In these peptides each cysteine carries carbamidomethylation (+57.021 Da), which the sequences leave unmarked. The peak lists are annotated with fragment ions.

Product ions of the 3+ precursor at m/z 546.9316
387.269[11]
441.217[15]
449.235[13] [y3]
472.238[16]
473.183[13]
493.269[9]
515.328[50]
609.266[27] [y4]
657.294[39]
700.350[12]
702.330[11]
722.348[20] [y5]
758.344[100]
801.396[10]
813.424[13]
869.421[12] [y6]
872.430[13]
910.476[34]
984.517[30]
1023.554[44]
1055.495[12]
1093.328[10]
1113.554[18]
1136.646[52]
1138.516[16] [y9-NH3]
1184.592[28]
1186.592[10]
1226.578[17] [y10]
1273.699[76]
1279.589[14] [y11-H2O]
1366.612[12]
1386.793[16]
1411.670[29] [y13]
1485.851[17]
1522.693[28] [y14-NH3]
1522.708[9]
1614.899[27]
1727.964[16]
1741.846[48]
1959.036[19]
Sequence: VQGGAATGQFLCHHR
P(correct): 85%
Mods: only the fixed ones
Formula: C69H107N25O20S
Calculated mass: 1637.7845 Da
Matched intensity: 18%
Protein match: 4-trimethylaminobutyraldehyde dehydrogenase (Aldh9a1, Q9JLJ2)
Residues: 209-223
Organism: Mus musculus
Stretches of unproven order: V1-Q2, G3-A5, A6-Q9, H13-R15

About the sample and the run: The sample is from Mus musculus. Sample conditions: material: sperm from caudal epididymis; time: 8 weeks old; multiplexed genotypes: Tmem232 knockout and wild type. Digestion: trypsin. Measured on timsTOF Pro. The peak lists were processed by MaxQuant, which moves fragments of known charge to their 1+ m/z.